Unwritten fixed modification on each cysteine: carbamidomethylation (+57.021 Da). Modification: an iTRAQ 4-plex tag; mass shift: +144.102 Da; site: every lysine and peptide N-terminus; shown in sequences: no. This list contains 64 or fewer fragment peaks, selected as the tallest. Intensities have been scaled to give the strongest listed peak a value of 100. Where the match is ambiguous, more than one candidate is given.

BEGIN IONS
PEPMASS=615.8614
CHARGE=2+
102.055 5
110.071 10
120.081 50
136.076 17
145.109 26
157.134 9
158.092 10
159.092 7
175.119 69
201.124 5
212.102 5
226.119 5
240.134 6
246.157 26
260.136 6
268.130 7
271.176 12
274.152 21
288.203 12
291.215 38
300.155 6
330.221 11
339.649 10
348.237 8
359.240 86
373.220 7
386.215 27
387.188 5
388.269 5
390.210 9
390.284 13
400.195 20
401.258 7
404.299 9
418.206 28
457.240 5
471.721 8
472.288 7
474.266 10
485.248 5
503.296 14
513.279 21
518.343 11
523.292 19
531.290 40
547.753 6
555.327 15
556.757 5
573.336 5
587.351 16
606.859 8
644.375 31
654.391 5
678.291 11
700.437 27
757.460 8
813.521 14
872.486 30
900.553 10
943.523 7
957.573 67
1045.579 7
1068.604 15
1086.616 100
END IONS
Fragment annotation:
175.119 → y1+ +R
288.203 → y2+ +I
359.240 → y3+ +A
474.266 → y4+ +D
587.351 → y5+ +L
700.437 → y6+ +I
813.521 → y7+ +I
900.553 → y8+ +S
957.573 → y9+ +G
274.152 → b1+ +E
418.206 → b3+ +GS
531.290 → b4+ +I
644.375 → b5+ +I
757.460 → b6+ +L
872.486 → b7+ +D
943.523 → b8+ +A
158.092 → y1-NH3+
271.176 → y2-NH3+
457.240 → y4-NH3+
400.195 → b3-H2O+
513.279 → b4-H2O+
246.157 → a1+
390.210 → a3+
503.296 → a4+
606.859 → precursor-H2O++
201.124 → int. SI
300.155 → int. LDA
102.055 → immonium E
145.109 → intact tag
Putative peptide: EGSIILDAIR
Match confidence: confident, 99%
Monoisotopic mass: 1229.7101 Da | Intensity explained: 57% | Bonds covered: 9 of 9 | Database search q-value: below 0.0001 | Protein: ER degradation-enhancing alpha-mannosidase-like protein 3 (Edem3, Q2HXL6) | Protein positions: 772-781 | Stretches of unproven order: none

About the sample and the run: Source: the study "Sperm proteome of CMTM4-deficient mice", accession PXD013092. The sample derives from Mus musculus. Recorded for this sample: material: sperm; itraq mix: Cmtm4 knockout and wild type. The peptides come from proteins digested with trypsin. Acquisition was done on Q Exactive.